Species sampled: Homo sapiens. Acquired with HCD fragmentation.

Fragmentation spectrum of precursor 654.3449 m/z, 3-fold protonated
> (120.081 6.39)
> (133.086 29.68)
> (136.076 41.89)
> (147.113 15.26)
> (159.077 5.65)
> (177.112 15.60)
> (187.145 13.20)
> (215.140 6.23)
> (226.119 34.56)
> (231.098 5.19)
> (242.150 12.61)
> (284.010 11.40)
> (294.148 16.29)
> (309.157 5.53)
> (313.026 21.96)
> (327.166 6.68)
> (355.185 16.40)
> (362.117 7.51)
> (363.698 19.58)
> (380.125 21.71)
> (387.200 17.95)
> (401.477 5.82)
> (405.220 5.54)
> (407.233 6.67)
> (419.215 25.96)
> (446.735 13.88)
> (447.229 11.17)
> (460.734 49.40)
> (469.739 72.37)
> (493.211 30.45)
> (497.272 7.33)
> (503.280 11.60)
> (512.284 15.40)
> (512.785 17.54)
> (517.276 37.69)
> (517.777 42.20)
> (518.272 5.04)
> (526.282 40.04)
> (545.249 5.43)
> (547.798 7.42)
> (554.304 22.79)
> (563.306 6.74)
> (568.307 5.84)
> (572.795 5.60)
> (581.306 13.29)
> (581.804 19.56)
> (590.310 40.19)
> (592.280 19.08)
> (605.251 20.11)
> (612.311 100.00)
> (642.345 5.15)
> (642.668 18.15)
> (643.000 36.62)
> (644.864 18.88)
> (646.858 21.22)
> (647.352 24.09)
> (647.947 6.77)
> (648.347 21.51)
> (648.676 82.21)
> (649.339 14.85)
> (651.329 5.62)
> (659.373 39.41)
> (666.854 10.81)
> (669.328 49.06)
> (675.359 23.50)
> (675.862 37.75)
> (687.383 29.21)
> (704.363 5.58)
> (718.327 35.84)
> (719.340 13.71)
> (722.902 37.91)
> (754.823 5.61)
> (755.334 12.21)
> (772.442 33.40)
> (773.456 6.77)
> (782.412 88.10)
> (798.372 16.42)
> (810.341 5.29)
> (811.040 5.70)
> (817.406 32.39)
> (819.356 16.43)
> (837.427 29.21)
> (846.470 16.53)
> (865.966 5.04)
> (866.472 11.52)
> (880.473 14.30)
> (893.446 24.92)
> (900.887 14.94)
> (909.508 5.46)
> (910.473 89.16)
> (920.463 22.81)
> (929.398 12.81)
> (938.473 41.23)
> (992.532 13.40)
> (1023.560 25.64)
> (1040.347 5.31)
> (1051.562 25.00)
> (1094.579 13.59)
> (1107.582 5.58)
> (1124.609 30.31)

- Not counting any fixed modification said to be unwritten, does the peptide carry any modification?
  Yes. On the peptide: oxidation on M15.

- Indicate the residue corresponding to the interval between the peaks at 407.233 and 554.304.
  Observed difference: 147.071. Matching residue: phenylalanine (F). Residue mass: 147.068.

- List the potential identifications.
  TERPQPQTLQLDFLM(ox)K, confident

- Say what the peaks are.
  147.113 y1; 294.148 y2; 407.233 y3; 554.304 y4; 669.328 y5; 782.412 y6; 910.473 y7; 1023.560 y8; 512.284 y8++; 1124.609 y9; 675.359 y11++; 865.966 y14++; 231.098 b2; 387.200 b3; 612.311 b5; 355.185 b6++; 837.427 b7; 419.215 b7++; 938.473 b8; 469.739 b8++; 1051.562 b9; 526.282 b9++; 590.310 b10++; 646.858 b11++; 704.363 b12++; 846.470 y7-CH4SO; 893.446 y7-NH3; 446.735 y7-H2O++; 447.229 y7-NH3++; 503.280 y8-H2O++; 1107.582 y9-NH3; 666.854 y11-NH3++; 920.463 b8-H2O; 460.734 b8-H2O++; 517.276 b9-H2O++; 581.306 b10-H2O++; 581.804 b10-NH3++; 648.347 p-H2O+++; 648.676 p-NH3+++; 187.145 internal-TL-CO; 215.140 internal-TL; 226.119 internal-PQ; 242.150 internal-LQ; 309.157 internal-PQT-H2O; 327.166 internal-PQT; 568.307 internal-PQTLQ; 120.081 imm. F; 512.785 y8++ isotope; 517.777 b9-H2O++ isotope; 675.862 y11++ isotope